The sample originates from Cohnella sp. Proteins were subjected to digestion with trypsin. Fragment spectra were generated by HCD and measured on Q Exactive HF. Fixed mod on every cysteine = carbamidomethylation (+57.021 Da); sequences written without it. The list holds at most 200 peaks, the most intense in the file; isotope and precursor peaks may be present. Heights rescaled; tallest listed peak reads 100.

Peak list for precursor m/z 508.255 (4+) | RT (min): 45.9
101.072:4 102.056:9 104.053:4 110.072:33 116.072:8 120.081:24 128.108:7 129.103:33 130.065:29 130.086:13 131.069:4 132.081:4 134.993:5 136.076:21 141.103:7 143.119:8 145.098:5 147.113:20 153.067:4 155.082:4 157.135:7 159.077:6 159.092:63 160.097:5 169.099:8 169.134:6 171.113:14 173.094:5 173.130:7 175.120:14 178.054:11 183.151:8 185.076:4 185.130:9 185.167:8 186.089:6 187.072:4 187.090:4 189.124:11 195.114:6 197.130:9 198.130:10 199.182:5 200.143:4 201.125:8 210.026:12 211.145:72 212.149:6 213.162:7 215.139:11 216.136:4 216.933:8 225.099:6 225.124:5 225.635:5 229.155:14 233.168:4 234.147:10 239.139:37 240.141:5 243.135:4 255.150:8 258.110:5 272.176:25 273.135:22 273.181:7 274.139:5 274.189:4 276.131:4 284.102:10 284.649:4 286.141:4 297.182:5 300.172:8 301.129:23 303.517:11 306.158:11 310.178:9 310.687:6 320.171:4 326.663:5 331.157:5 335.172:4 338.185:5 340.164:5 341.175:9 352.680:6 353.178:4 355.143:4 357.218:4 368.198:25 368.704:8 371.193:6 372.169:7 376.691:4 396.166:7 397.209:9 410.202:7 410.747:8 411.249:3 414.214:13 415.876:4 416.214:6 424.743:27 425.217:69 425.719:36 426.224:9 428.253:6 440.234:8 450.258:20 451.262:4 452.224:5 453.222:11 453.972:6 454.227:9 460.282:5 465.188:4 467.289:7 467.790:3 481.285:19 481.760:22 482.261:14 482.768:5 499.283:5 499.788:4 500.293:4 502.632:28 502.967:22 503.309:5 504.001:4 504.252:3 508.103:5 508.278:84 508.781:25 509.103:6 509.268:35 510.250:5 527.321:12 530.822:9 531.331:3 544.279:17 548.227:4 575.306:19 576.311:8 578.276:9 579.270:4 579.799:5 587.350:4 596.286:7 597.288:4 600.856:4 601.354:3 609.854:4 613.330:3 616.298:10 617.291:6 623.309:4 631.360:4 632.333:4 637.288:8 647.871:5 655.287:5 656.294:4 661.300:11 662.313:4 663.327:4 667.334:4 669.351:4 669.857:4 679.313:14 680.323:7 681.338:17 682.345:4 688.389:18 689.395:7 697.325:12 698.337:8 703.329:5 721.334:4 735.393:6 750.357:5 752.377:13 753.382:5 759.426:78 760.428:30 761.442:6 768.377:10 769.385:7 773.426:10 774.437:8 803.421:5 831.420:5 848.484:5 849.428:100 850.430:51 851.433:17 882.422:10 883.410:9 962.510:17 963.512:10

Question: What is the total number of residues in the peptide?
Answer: 18 residues long.

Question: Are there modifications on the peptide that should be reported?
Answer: None.

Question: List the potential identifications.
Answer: LSHNGSTANWLPAHFYSK (0.99)

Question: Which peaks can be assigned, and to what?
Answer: Imm-H at 110.072; Imm-F at 120.081; y1-H2O at 129.103; y1-NH3 at 130.086; Imm-Y at 136.076; y1 at 147.113; Imm-W at 159.092; Imm-W M+1 at 160.097; a2 at 173.130; b2 at 201.125; y2-H2O at 216.136; y2 at 234.147; int. PAH at 306.158; b3-H2O at 320.171; b3 at 338.185; b7-H2O(2+) at 340.164; y5(2+) at 341.175; int. ANW at 372.169; y6(2+) at 376.691; int. SHNG at 396.166; y3 at 397.209; int. NWL at 414.214; y7-H2O(2+) at 416.214; y7(2+) at 425.217; y7(2+) M+1 at 425.719; y7(2+) M+2 at 426.224; b4 at 452.224; y8(2+) at 481.760; y8(2+) M+1 at 482.261; prec-NH3(4+) at 504.001; prec-NH3(4+) M+1 at 504.252; y4 at 544.279; b6-H2O at 578.276; b6 at 596.286; b6 M+1 at 597.288; y10-NH3(2+) at 623.309; y5-H2O at 663.327; y11(2+) at 667.334; b7-H2O at 679.313; b7-H2O M+1 at 680.323; y5 at 681.338; y5 M+1 at 682.345; b7 at 697.325; b8-H2O at 750.357; y6 at 752.377; y6 M+1 at 753.382; b8 at 768.377; b8 M+1 at 769.385; y7-H2O at 831.420; y7 at 849.428; y7 M+1 at 850.430; y7 M+2 at 851.433; b9 at 882.422; y8 at 962.510; y8 M+1 at 963.512

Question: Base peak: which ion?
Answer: m/z 849.428 = y7; the last 7 residues (PAHFYSK), charge 1+.

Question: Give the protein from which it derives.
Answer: Gfo/Idh/MocA family oxidoreductase (KB449_20865, A0ABT6TL25, Cohnella hashimotonis), residues 151 to 168.

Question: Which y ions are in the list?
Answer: y1, y2, y3, y4, y5, y6, y7, y8 and y11.

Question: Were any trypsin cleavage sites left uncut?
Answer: It has none.